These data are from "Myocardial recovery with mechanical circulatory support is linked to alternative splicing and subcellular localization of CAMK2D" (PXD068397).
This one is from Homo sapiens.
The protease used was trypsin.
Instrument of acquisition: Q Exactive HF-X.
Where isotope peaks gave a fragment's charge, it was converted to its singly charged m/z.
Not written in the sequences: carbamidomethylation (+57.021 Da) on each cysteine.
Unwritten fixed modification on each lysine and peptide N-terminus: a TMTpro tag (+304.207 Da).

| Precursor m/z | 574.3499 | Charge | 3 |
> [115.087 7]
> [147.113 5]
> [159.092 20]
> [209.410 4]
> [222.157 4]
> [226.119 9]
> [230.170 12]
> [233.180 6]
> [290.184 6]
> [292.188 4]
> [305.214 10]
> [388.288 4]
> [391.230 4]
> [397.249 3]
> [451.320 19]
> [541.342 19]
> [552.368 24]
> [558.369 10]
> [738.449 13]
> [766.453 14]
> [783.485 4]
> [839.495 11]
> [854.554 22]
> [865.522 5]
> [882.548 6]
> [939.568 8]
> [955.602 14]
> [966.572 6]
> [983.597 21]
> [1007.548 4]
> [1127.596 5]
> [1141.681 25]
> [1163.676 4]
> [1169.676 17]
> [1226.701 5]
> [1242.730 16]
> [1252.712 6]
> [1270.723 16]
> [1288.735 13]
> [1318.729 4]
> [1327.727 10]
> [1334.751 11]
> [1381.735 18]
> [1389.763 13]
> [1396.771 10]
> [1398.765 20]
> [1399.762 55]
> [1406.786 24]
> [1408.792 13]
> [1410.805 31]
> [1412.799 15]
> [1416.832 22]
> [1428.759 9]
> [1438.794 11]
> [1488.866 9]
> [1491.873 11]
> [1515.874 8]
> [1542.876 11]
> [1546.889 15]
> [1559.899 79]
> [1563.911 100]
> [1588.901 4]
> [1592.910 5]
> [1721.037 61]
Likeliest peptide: PRPQVTWTK
Confidence: 99%
Modified residues: only the fixed ones | Chemical formula: C67[13C]14H131N17[15N]4O19 | Calculated monoisotopic mass: 1720.0281 Da | Share of listed intensity explained: 37% | Backbone bonds with an ion: 6 of 8 | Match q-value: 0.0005 | From protein: Myosin-binding protein C, cardiac-type (MYBPC3, Q14896) | Position in protein: 1001-1009 | Species: Homo sapiens
Fragment annotation: 451.320: y1; 552.368: y2; 738.449: y3; 839.495: y4; 1163.676: y7; 558.369: b2; 783.485: b4; 882.548: b5; 983.597: b6; 1169.676: b7; 1270.723: b8; 541.342: b2-NH3; 766.453: b4-NH3; 865.522: b5-NH3; 966.572: b6-NH3; 1252.712: b8-H2O; 854.554: a5; 955.602: a6; 1141.681: a7; 1242.730: a8; 1721.037: precursor; 159.092: imm. W; 305.214: cleaved tag